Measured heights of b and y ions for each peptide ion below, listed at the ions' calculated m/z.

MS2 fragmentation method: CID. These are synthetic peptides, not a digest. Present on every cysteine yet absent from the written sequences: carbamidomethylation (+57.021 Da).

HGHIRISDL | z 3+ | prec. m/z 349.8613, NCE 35
132.102 7 y(1)+
166.577 1 b(3)++
195.088 2 b(2)+
247.129 3 y(2)+
301.169 6 b(5)++
332.147 8 b(3)+
334.161 7 y(3)+
357.712 2 b(6)++
401.228 8 b(7)++
447.245 1 y(4)+
458.741 100 b(8)++

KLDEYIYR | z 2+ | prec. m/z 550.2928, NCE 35
175.119 3 y(1)+
242.186 7 b(2)+
338.182 10 y(2)+
357.213 13 b(3)+
451.266 12 y(3)+
486.256 7 b(4)+
614.330 34 y(4)+
649.319 2 b(5)+
743.372 42 y(5)+
762.403 5 b(6)+
858.399 100 y(6)+
925.467 6 b(7)+
971.483 74 y(7)+

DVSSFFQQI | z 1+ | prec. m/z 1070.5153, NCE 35
388.219 6 y(3)+
535.287 13 y(4)+
536.235 7 b(5)+
682.356 7 y(5)+
683.304 18 b(6)+
769.388 9 y(6)+
811.362 39 b(7)+
856.420 21 y(7)+
939.421 100 b(8)+
955.488 1 y(8)+

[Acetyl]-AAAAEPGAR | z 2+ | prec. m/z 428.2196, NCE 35
175.119 42 y(1)+
185.092 16 b(2)+
200.619 2 y(4)++
246.156 4 y(2)+
256.129 33 b(3)+
300.659 5 y(6)++
303.178 4 y(3)+
327.166 53 b(4)+
336.177 10 y(7)++
371.696 25 y(8)++
400.230 100 y(4)+
456.209 59 b(5)+
529.273 63 y(5)+
553.262 8 b(6)+
600.310 58 y(6)+
610.283 4 b(7)+
671.347 15 y(7)+
681.320 12 b(8)+
742.384 1 y(8)+